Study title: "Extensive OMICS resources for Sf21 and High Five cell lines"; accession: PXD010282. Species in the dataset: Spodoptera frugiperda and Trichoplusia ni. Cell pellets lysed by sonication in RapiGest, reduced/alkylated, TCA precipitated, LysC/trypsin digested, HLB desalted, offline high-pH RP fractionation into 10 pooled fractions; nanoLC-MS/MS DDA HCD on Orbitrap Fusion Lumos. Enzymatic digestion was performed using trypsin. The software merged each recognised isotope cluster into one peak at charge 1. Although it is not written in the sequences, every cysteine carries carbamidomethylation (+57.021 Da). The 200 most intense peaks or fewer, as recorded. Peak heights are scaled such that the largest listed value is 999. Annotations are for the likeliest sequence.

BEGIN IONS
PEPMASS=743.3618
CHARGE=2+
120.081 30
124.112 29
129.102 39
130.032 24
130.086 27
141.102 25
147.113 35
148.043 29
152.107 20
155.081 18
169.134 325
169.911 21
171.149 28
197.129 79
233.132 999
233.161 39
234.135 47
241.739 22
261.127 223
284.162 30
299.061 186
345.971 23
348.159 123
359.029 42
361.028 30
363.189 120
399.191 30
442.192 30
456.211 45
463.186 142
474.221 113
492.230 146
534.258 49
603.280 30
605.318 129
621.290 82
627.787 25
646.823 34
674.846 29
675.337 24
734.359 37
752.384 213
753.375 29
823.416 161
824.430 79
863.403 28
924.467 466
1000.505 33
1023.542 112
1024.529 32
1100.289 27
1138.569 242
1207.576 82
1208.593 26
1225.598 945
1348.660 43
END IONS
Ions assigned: [(147.113, "y1 +K"), (363.189, "y3 +SE"), (492.230, "y4 +E"), (605.318, "y5 +I"), (752.384, "y6 +F"), (823.416, "y7 +A"), (924.467, "y8 +T"), (1023.542, "y9 +V"), (1138.569, "y10 +D"), (1225.598, "y11 +S"), (261.127, "b2 +M[Oxidation]I"), (348.159, "b3 +S"), (463.186, "b4 +D"), (129.102, "y1-H2O"), (130.086, "y1-NH3"), (474.221, "y4-H2O"), (1207.576, "y11-H2O"), (197.129, "b2-CH4SO"), (284.162, "b3-CH4SO"), (399.191, "b4-CH4SO"), (863.403, "b8-H2O"), (233.132, "a2"), (734.359, "prec-H2O++"), (120.081, "F immonium"), (234.135, "a2 isotope")]
Rank 1: M[Oxidation]ISDVTAFIESEK, very high, 99%
PTMs: oxidation on M1 | Molecular formula: C64H104N14O24S | Theoretical neutral mass: 1484.7069 Da | Precursor mass error: +1.5 ppm | Bond coverage: 10 of 12 | Protein match: Nesprin-1-like isoform X1 (LOC113497210, A0A7E5VVT2) | Position in protein: 11177-11189 | Measured neutral mass: 1484.709 Da | Order taken from the database: M1-I2, S11-E12